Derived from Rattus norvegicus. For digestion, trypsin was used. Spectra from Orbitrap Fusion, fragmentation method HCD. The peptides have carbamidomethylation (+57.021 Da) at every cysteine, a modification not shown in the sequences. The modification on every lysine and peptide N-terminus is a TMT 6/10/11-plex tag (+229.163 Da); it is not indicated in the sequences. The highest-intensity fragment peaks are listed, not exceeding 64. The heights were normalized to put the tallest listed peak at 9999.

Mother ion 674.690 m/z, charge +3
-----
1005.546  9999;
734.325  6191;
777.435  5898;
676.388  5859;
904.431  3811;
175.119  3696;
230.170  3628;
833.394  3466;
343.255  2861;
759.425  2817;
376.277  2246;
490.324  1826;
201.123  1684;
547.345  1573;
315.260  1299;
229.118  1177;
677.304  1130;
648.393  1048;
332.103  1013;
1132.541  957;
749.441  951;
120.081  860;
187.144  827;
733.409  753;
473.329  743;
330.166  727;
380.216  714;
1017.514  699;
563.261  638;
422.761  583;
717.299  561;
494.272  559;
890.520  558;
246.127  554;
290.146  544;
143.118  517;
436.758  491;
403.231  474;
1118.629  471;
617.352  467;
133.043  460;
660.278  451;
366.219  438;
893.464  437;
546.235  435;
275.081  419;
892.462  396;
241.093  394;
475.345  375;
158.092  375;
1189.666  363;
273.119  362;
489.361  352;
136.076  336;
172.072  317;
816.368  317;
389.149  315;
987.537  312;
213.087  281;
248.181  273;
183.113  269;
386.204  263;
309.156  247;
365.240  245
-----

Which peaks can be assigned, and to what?
175.119 y(1)+; 290.146 y(2)+; 403.231 y(3)+; 563.261 y(4)+; 677.304 y(5)+; 734.325 y(6)+; 833.394 y(7)+; 904.431 y(8)+; 1017.514 y(9)+; 1132.541 y(10)+; 343.255 b(1)+; 490.324 b(2)+; 547.345 b(3)+; 676.388 b(4)+; 777.435 b(5)+; 890.520 b(6)+; 1005.546 b(7)+; 1118.629 b(8)+; 1189.666 b(9)+; 158.092 y(1)-NH3+; 273.119 y(2)-NH3+; 386.204 y(3)-NH3+; 546.235 y(4)-NH3+; 660.278 y(5)-NH3+; 717.299 y(6)-NH3+; 816.368 y(7)-NH3+; 759.425 b(5)-H2O+; 987.537 b(7)-H2O+; 315.260 a(1)+; 648.393 a(4)+; 749.441 a(5)+; 172.072 int(GN); 201.123 int(ID-CO); 229.118 int(ID); 275.081 int(NC); 330.166 int(TID); 332.103 int(GNC); 389.149 int(CLD); 120.081 immonium F; 133.043 immonium C(cam); 230.170 intact tag

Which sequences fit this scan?
IFGETIDIAVGNCLDR (0.99)

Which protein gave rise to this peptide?
tRNA N6-adenosine threonylcarbamoyltransferase (Osgep, Q9WVS2), residues 148 to 163.